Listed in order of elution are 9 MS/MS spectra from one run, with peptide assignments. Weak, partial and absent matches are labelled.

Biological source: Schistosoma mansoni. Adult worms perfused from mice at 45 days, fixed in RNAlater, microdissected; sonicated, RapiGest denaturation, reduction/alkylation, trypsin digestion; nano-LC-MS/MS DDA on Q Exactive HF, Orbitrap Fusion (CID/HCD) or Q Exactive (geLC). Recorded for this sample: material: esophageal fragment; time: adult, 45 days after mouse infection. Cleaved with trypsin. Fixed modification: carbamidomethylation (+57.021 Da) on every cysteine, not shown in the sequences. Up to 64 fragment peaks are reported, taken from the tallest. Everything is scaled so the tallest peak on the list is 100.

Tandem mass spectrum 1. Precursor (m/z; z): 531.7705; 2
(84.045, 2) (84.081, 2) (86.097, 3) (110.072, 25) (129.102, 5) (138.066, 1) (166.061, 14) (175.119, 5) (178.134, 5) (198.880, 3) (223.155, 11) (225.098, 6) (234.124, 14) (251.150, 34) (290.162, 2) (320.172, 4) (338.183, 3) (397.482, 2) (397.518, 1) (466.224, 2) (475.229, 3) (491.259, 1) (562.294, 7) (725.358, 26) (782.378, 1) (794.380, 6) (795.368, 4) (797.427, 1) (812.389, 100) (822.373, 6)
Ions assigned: 175.12 y1, 491.26 y4, 562.29 y5, 725.36 y6, 812.39 y7, 475.23 y8²⁺, 251.15 b2, 338.18 b3, 794.38 y7-H2O, 795.37 y7-NH3, 466.22 y8-H2O²⁺, 320.17 b3-H2O, 223.16 a2, 225.10 int HS, 84.05 imm(Q-NH3), 86.10 imm(L/I), 110.07 imm(H)
Call: LHSYAQSTR, probability 99%
Modifications: none; Intensity explained: 81%; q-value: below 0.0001; Species: Schistosoma mansoni; Order not shown by the fragments: Q6-T8

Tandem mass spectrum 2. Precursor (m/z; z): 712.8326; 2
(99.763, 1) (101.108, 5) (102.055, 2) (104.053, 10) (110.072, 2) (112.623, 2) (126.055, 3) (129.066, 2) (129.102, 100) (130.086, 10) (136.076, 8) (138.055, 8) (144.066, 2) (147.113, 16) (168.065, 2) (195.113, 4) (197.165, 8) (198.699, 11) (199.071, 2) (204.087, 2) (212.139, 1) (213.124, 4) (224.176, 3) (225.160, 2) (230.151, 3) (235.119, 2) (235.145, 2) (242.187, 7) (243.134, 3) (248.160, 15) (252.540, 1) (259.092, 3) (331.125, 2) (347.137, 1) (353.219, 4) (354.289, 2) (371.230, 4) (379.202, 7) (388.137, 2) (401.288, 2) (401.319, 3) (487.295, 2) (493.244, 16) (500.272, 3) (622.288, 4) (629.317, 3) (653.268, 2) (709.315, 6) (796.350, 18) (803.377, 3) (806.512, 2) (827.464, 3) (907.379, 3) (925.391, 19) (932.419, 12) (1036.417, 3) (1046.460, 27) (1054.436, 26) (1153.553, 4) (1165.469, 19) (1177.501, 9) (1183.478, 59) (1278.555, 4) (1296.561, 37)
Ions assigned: 147.11 y1, 248.16 y2, 379.20 y3, 493.24 y4, 622.29 y5, 709.32 y6, 796.35 y7, 925.39 y8, 1054.44 y9, 1183.48 y10, 1296.56 y11, 242.19 b2, 371.23 b3, 500.27 b4, 629.32 b5, 803.38 b7, 932.42 b8, 1046.46 b9, 1177.50 b10, 1278.56 b11, 129.10 y1-H2O, 130.09 y1-NH3, 230.15 y2-H2O, 907.38 y8-H2O, 1036.42 y9-H2O, 1165.47 y10-H2O, 224.18 b2-H2O, 225.16 b2-NH3, 353.22 b3-H2O, 101.11 a1, 243.13 int LE, 259.09 int EE, 331.13 int SEN, 347.14 int NMT, 388.14 int EEE, 102.06 imm(E), 104.05 imm(M)
Call: KLEEESSENMTK, probability 99%
Modifications: none; Intensity explained: 85%; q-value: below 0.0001; Species: Schistosoma mansoni; Order not shown by the fragments: none

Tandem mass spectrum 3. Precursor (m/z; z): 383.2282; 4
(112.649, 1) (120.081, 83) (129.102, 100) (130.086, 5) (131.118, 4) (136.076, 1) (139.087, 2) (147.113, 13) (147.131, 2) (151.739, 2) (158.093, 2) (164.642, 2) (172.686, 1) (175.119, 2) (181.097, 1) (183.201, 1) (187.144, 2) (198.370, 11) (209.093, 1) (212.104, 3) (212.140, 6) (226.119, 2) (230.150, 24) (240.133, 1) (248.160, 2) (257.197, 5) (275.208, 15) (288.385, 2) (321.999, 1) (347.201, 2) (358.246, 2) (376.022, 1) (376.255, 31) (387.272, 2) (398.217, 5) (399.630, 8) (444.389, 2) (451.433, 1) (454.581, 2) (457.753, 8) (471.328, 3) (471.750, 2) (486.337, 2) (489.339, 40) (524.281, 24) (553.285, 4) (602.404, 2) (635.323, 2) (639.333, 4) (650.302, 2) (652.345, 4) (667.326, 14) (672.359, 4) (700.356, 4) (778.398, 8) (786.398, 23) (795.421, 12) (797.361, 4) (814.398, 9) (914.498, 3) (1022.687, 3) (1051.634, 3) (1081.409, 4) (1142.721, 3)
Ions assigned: 147.11 y1, 275.21 y2, 376.26 y3, 489.34 y4, 795.42 b7, 398.22 b7²⁺, 471.75 b8²⁺, 129.10 y1-H2O, 130.09 y1-NH3, 257.20 y2-H2O, 358.25 y3-H2O, 471.33 y4-H2O, 226.12 b2-NH3, 778.40 b7-NH3, 212.10 int PN, 212.14 int TK-H2O, 230.15 int TK, 120.08 imm(F)
Call: KNANRPNFVITKK, probability 99%
Modifications: none; Intensity explained: 66%; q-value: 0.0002; Order not shown by the fragments: K1-N7

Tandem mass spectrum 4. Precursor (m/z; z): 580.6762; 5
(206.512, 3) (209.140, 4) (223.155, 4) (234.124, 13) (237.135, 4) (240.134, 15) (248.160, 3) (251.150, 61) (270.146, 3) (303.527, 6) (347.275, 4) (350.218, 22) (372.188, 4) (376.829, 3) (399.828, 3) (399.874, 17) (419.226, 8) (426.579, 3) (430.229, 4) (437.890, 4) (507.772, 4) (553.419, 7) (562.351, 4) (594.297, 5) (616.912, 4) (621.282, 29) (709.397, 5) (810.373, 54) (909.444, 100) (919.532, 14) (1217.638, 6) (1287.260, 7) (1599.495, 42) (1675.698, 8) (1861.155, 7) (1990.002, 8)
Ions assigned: 248.16 y2, 419.23 y4, 621.28 y6, 430.23 b4
Call: SDKVITIVHSNPKDEENDQESDGNTK, probability 60%
Probably co-isolated: LHVSEFQGSR, 2+, precursor 580.30. Ions: 251.15 b2, 350.22 b3, 594.30 y5, 810.37 y7, 909.44 y8

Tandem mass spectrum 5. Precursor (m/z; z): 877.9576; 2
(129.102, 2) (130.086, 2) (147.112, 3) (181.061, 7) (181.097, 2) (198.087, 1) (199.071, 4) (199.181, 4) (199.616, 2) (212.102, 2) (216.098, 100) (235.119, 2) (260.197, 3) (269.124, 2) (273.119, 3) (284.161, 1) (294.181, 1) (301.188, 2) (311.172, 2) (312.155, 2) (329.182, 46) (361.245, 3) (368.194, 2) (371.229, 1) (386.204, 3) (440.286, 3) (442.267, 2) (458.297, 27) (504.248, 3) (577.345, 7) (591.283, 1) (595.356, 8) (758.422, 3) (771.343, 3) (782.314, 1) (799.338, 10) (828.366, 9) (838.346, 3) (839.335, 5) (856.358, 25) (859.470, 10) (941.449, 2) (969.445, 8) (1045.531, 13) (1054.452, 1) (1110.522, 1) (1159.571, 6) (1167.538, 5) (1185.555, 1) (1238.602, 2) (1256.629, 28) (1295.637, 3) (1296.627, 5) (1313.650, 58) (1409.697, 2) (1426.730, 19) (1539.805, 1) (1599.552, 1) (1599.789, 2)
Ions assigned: 147.11 y1, 260.20 y2, 361.25 y3, 458.30 y4, 595.36 y5, 758.42 y6, 859.47 y7, 1045.53 y9, 1159.57 y10, 1256.63 y11, 1313.65 y12, 1426.73 y13, 1539.81 y14, 216.10 b2, 329.18 b3, 442.27 b4, 129.10 y1-H2O, 130.09 y1-NH3, 440.29 y4-H2O, 577.35 y5-H2O, 1295.64 y12-H2O, 1296.63 y12-NH3, 1409.70 y13-NH3, 198.09 b2-H2O, 199.07 b2-NH3, 311.17 b3-H2O, 312.16 b3-NH3, 301.19 a3, 212.10 int PN, 235.12 int HP, 269.12 int GPN
Call: SQIIGPNGETYHPTLK, probability 99%
Modifications: none; Intensity explained: 77%; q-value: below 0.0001; Species: Schistosoma mansoni; Order not shown by the fragments: S1-Q2, G8-E9

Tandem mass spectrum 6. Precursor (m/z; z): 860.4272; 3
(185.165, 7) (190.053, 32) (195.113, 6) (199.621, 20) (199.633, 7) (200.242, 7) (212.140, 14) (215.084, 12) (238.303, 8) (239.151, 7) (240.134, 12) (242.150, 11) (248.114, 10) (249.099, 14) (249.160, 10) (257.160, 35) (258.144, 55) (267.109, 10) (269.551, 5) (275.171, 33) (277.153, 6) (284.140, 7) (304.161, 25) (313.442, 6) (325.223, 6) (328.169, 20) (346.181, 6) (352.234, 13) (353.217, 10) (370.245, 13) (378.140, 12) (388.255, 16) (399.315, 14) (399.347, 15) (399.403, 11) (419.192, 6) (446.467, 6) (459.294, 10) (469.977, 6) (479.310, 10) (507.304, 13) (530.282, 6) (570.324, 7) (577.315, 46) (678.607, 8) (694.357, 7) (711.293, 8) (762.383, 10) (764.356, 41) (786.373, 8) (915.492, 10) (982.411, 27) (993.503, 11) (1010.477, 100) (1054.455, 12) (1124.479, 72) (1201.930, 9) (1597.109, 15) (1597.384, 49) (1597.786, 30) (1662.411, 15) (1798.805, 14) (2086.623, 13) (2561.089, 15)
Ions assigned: 275.17 y2, 388.26 y3, 459.29 y4, 915.49 y8, 370.25 b3, 507.30 b4, 993.50 b8, 257.16 y2-H2O, 258.14 y2-NH3, 570.32 y5-NH3, 352.23 b3-H2O, 353.22 b3-NH3, 479.31 a4
Call: KIQHEIEDAEERADQAEQALQK, probability 90%
Modifications: none; Intensity explained: 22%; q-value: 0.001; Order not shown by the fragments: K1-Q3, E5-D8, A9-D14, Q15-Q18, Q21-K22

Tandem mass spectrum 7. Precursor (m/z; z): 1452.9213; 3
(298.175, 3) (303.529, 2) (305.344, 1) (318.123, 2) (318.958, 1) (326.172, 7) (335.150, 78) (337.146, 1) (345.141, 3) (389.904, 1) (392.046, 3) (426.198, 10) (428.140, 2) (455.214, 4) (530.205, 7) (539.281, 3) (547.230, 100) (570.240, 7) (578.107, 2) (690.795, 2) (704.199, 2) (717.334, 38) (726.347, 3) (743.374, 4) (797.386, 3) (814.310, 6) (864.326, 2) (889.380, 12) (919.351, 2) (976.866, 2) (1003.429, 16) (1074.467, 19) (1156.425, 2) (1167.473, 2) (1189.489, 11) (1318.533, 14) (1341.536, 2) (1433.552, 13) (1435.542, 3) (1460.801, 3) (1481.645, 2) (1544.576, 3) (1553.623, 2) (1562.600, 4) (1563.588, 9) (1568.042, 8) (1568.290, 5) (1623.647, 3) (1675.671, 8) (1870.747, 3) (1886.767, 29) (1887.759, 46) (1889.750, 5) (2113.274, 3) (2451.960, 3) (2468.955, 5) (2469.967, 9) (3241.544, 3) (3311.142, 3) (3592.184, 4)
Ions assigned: 335.15 y2, 547.23 y4, 717.33 y6, 889.38 y8, 1003.43 y9, 1074.47 y10, 1189.49 y11, 1318.53 y12, 1433.55 y13, 1562.60 y14, 1675.67 y15, 1887.76 y17, 345.14 b3, 2469.97 b22, 1341.54 b24²⁺, 318.12 y2-NH3, 530.21 y4-NH3, 1544.58 y14-H2O, 1870.75 y17-NH3, 2451.96 b22-H2O, 326.17 int IPD, 455.21 int PDIE, 570.24 int PDIED
Call: TQDSDWDGLLNHVDEDDDNDGIPDIEDEDANGDGIPDCR, probability 90%
Modifications: only the fixed ones; Intensity explained: 74%; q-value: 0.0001; Order not shown by the fragments: T1-D3, S4-I22, P23-D24, G32-D33, G34-I35, P36-D37, C38-R39

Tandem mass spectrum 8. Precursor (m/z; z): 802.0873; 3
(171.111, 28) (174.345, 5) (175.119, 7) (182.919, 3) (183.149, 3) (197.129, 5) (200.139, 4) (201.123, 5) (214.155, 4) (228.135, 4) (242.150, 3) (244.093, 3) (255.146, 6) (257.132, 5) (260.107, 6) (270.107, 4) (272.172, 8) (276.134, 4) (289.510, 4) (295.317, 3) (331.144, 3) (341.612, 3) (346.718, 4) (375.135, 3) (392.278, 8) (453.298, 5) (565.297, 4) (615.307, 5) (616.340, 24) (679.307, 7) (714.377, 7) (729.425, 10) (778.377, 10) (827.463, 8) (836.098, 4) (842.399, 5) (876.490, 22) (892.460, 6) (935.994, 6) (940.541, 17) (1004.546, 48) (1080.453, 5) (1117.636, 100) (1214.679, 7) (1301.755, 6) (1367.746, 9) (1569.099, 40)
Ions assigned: 175.12 y1, 679.31 y5, 778.38 y6, 1004.55 y8, 1117.64 y9, 616.34 y10²⁺, 242.15 b2, 615.31 y5-CH4SO, 714.38 y6-CH4SO, 827.46 y7-CH4SO, 940.54 y8-CH4SO, 214.16 a2, 200.14 int IN-CO, 228.14 int IN
Call: QIINSCSVIASNILLVDEIM(+15.99)R, probability 90%
Modifications: oxidation on M20; Intensity explained: 50%; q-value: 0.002; Species: Schistosoma mansoni; Order not shown by the fragments: Q1-I2, I3-S11, D17-M20

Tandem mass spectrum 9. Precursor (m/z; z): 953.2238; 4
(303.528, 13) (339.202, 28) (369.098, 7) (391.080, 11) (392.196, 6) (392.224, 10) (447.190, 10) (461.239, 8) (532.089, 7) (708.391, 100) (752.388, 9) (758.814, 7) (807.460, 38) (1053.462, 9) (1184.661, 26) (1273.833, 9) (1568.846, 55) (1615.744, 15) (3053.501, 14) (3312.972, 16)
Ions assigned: 708.39 y6, 807.46 y7, 1184.66 y10, 447.19 b4, 1615.74 b15, 339.20 int PLQ, 461.24 int PYSL
Call: SMLDVNYGSLSHDPVPLQLGQDCVYTLVPYSLTK, probability 60%